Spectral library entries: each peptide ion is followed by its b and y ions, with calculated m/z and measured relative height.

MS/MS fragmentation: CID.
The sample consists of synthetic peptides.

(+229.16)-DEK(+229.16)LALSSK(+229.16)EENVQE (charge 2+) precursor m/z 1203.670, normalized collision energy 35
345.197 0.03 [b1];
474.240 0.03 [b2];
788.425 0.01 [y12 2+];
830.516 0.17 [b9 2+];
831.498 0.19 [b3];
895.037 0.30 [b10 2+];
944.582 0.20 [b4];
959.559 0.53 [b11 2+];
967.054 0.19 [y13 2+];
1015.619 0.30 [b5];
1016.580 1.00 [b12 2+];
1031.575 0.87 [y14 2+];
1066.114 0.71 [b13 2+];
1104.573 0.08 [y7];
1128.703 0.27 [b6];
1130.144 0.67 [b14 2+];
1191.605 0.04 [y8];
1215.735 0.05 [b7];
1278.637 0.25 [y9];
1302.767 0.02 [b8];
1391.722 0.12 [y10];
1462.759 0.15 [y11];
1575.843 0.09 [y12];
1660.025 0.02 [b9];
1789.067 0.02 [b10];
1918.110 0.01 [b11];
1933.101 0.03 [y13]

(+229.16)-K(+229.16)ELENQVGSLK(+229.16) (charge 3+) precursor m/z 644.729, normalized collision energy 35
358.739 0.09 [b2 2+];
376.276 0.11 [y1];
415.281 0.05 [b3 2+];
489.360 0.08 [y2];
536.824 0.14 [b5 2+];
576.392 0.09 [y3];
587.428 0.20 [b1];
600.853 1.00 [b6 2+];
633.413 0.56 [y4];
650.387 0.14 [b7 2+];
678.898 0.09 [b8 2+];
716.471 0.01 [b2];
722.414 0.06 [b9 2+];
732.482 0.19 [y5];
778.956 0.05 [b10 2+];
829.555 0.01 [b3];
860.540 0.03 [y6];
958.597 0.03 [b4];
974.583 0.05 [y7];
1072.640 0.02 [b5];
1103.626 0.01 [y8];
1200.699 0.01 [b6];
1216.710 0.01 [y9]

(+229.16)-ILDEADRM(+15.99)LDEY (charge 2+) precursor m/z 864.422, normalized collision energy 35
343.254 0.12 [b1];
456.338 0.12 [b2];
521.790 0.10 [b7 2+];
571.365 0.97 [b3];
595.308 0.05 [b8 2+];
651.850 0.12 [b9 2+];
686.270 0.03 [y5];
693.298 0.02 [y11 2+];
700.408 0.30 [b4];
709.363 1.00 [b10 2+];
771.445 0.07 [b5];
773.885 0.93 [b11 2+];
842.371 0.42 [y6];
886.472 0.60 [b6];
1028.435 0.10 [y8];
1042.573 0.05 [b7];
1157.478 0.45 [y9];
1272.505 0.07 [y10];
1385.589 0.12 [y11];
1417.719 0.02 [b10]

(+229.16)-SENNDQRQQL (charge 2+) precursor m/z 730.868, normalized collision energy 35
317.202 0.02 [b1];
446.245 0.05 [b2];
537.262 0.07 [b7 2+];
544.320 0.01 [y4];
560.288 0.03 [b3];
601.292 0.03 [b8 2+];
665.321 0.20 [b9 2+];
672.379 0.91 [y5];
674.331 0.35 [b4];
787.406 0.02 [y6];
789.358 1.00 [b5];
901.449 0.02 [y7];
917.416 0.04 [b6];
1015.492 0.06 [y8];
1073.517 0.02 [b7];
1144.534 0.03 [y9]

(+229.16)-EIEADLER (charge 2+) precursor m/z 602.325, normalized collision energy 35
175.119 0.06 [y1];
304.162 0.01 [y2];
359.213 0.14 [b1];
417.246 0.72 [y3];
472.297 0.11 [b2];
532.273 0.02 [y4];
672.377 0.06 [b4];
732.352 0.05 [y6];
787.404 1.00 [b5];
845.436 0.10 [y7];
900.488 0.12 [b6];
1029.530 0.20 [b7]